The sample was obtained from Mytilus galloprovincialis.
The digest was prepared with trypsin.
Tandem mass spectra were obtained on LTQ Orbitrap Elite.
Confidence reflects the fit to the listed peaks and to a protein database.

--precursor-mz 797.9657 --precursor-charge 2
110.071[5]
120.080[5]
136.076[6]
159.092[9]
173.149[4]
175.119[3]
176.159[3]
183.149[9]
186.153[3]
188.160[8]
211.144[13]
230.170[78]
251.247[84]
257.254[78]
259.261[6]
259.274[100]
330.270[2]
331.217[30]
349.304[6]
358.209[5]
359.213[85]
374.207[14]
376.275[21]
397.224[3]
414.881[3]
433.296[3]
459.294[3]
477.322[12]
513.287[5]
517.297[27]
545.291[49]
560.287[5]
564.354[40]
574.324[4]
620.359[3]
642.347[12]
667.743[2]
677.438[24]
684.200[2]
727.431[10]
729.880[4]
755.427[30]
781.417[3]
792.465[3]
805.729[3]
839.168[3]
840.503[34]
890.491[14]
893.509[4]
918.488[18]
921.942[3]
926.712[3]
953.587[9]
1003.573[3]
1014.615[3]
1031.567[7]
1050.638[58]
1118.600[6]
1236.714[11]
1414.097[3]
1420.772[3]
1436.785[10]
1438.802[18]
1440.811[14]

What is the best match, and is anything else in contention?
1. [+229.1629]-EWPLYLSTK[+229.1629]: 99%

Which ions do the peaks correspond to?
{"y1 +K[+229.1629]": 376.275, "y2 +T": 477.322, "y3 +S": 564.354, "y4 +L": 677.438, "y5 +Y": 840.503, "y6 +L": 953.587, "y7 +P": 1050.638, "y8 +W": 1236.714, "b1 +[+229.1629]-E": 359.213, "b2 +W": 545.291, "b3 +P": 642.347, "b4 +L": 755.427, "b5 +Y": 918.488, "b6 +L": 1031.567, "b7 +S": 1118.600, "a1": 331.217, "a2": 517.297, "a4": 727.431, "a5": 890.491, "a6": 1003.573, "int PL-CO": 183.149, "int PL": 211.144, "int PLY": 374.207, "int WPL": 397.224, "int WPLY": 560.287, "int PLYLS": 574.324, "imm. Y": 136.076, "imm. W": 159.092, "whole tag": 230.170}